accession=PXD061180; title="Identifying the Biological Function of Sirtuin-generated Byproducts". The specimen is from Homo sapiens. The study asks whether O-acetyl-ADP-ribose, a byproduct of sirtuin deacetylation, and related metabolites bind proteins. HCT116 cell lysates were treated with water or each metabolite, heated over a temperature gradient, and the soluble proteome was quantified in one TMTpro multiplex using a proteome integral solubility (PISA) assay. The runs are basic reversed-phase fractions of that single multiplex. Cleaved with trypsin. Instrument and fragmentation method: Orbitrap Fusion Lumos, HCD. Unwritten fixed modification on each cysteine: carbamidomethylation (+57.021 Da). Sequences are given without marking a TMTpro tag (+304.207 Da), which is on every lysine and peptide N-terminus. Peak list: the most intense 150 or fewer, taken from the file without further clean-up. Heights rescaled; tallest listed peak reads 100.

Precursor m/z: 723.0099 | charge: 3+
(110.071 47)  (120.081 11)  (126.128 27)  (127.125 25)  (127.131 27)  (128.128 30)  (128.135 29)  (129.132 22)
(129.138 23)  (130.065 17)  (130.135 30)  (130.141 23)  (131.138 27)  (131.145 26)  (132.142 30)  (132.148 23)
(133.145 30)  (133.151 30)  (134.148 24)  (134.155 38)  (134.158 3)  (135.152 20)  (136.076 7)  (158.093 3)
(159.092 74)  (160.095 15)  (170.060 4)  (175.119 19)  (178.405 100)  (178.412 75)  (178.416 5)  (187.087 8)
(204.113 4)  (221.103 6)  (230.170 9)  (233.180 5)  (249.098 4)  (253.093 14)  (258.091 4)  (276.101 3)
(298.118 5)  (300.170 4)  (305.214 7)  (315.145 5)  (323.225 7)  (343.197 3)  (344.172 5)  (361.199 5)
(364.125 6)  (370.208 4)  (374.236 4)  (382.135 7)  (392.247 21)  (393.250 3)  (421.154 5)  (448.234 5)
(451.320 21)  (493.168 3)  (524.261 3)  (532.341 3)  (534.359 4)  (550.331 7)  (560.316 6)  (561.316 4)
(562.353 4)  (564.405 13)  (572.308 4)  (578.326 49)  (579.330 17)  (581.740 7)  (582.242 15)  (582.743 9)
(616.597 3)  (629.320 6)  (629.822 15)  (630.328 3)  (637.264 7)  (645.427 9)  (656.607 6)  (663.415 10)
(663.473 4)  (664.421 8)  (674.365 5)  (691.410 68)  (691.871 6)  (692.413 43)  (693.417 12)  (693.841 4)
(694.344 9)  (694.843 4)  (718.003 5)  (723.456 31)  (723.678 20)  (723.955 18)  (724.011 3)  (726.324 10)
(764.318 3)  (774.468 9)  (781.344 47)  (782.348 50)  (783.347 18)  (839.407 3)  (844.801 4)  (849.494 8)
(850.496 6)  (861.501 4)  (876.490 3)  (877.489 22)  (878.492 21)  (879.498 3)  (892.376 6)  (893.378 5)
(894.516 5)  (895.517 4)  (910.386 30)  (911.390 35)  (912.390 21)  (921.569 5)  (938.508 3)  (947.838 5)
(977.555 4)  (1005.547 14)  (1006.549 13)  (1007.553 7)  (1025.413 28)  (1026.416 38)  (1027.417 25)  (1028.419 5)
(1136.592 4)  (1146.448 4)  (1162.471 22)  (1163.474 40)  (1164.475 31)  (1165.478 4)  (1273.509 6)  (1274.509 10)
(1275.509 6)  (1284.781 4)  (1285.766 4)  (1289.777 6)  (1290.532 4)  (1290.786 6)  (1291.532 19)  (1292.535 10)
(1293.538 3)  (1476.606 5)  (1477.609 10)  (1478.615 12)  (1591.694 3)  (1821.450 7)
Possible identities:
  SWLWQHDEPCYWR (0.99)
Modifications: only the fixed ones | Precursor error: +0.6 ppm | Intensity explained: 60% | Bonds covered: 11 of 12 | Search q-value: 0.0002 | Protein: Small ribosomal subunit protein mS34 (MRPS34, P82930) | Location: 84-96 | Taxon: Homo sapiens | Residues the ladder does not order: P9-C10
Fragment matches:
* 110.071 = imm. H
* 126.128 = reporter ion
* 127.125 = reporter ion
* 127.131 = reporter ion
* 128.128 = reporter ion
* 128.135 = reporter ion
* 129.132 = reporter ion
* 129.138 = reporter ion
* 130.135 = reporter ion
* 130.141 = reporter ion
* 131.138 = reporter ion
* 131.145 = reporter ion
* 132.142 = reporter ion
* 132.148 = reporter ion
* 133.145 = reporter ion
* 133.151 = reporter ion
* 134.148 = reporter ion
* 134.155 = reporter ion
* 134.158 = reporter ion
* 135.152 = reporter ion
* 136.076 = imm. Y
* 158.093 = y1-17
* 159.092 = imm. W
* 160.095 = imm. W iso1
* 175.119 = y1
* 253.093 = int HD
* 258.091 = int PC
* 300.170 = int WL
* 305.214 = cleaved tag
* 315.145 = int WQ
* 344.172 = y2-17
* 361.199 = y2
* 364.125 = int HDE-18
* 382.135 = int HDE
* 392.247 = b1
* 393.250 = b1 iso1
* 421.154 = int PCY
* 524.261 = y3
* 550.331 = a2
* 560.316 = b2-18
* 561.316 = b2-18 iso1
* 578.326 = b2
* 579.330 = b2 iso1
* 581.740 = y8^2
* 629.320 = b7^2
* 663.415 = a3
* 664.421 = a3 iso1
* 691.410 = b3
* 692.413 = b3 iso1
* 693.417 = b3 iso2
* 693.841 = b8^2
* 764.318 = y5-17
* 781.344 = y5
* 849.494 = a4
* 850.496 = a4 iso1
* 877.489 = b4
* 878.492 = b4 iso1
* 879.498 = b4 iso2
* 892.376 = y6-18
* 893.378 = y6-18 iso1
* 910.386 = y6
* 911.390 = y6 iso1
* 912.390 = y6 iso2
* 977.555 = a5
* 1005.547 = b5
* 1006.549 = b5 iso1
* 1007.553 = b5 iso2
* 1025.413 = y7
* 1162.471 = y8
* 1273.509 = y9-17
* 1290.532 = y9
* 1476.606 = y10